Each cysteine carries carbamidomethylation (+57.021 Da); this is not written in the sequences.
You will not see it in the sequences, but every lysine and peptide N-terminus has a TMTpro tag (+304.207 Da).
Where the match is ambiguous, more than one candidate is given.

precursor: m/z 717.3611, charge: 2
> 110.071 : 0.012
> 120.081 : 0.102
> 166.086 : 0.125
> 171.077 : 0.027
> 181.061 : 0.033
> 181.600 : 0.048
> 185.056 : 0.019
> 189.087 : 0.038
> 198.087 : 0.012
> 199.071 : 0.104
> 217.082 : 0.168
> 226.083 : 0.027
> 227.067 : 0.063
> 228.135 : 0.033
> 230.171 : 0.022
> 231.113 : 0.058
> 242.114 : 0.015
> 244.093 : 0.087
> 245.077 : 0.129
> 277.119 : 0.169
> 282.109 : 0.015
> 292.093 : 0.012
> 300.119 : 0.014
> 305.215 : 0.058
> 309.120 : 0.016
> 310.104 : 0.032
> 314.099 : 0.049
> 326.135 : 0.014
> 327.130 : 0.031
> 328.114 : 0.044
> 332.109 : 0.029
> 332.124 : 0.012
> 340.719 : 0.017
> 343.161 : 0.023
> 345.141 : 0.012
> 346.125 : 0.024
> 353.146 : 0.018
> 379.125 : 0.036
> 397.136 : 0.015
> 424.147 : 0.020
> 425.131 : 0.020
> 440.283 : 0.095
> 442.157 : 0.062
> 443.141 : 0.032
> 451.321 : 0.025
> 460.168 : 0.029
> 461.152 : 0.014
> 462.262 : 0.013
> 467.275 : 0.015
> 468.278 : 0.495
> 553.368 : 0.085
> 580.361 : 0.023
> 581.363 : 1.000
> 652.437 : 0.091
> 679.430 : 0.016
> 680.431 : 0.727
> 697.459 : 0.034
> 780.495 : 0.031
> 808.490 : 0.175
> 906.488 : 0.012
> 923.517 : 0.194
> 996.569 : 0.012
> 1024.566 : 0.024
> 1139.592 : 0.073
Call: YLVQDTDEF
Conf.: secure, 99%
Other candidates: n/a
Modifications: only the fixed ones; Elemental formula: C59[13C]7H97N11[15N]2O22; Protein: Mitochondrial import inner membrane translocase subunit Tim23 (Timm23, Q9WTQ8); Protein positions: 52-60; Protein's organism: Mus musculus; Observed mass: 1432.708 Da; Stretches of unproven order: none
Fragment annotation: 120.081 immonium F | 166.086 y1 | 189.087 int(DT-CO) | 199.071 int(DT-H2O) | 217.082 int(DT) | 227.067 int(DE-H2O) | 228.135 int(VQ) | 244.093 int(QD) | 245.077 int(DE) | 277.119 y2-H2O | 305.215 tag ion | 314.099 int(DTD-H2O) | 327.130 int(QDT-H2O) | 328.114 int(TDE-H2O) | 332.109 int(DTD) | 343.161 int(VQD) | 345.141 int(QDT) | 346.125 int(TDE) | 440.283 a1 | 460.168 int(QDTD) | 461.152 int(DTDE) | 468.278 b1 | 553.368 a2 | 581.363 b2 | 652.437 a3 | 680.431 b3 | 780.495 a4 | 808.490 b4 | 906.488 b5-NH3 | 923.517 b5 | 996.569 a6 | 1024.566 b6 | 1139.592 b7

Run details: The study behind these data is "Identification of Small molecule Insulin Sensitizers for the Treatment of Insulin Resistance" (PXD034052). Derived from Mus musculus. Protein digestion was performed with trypsin. The spectra come from Orbitrap Eclipse, and fragmentation was by HCD.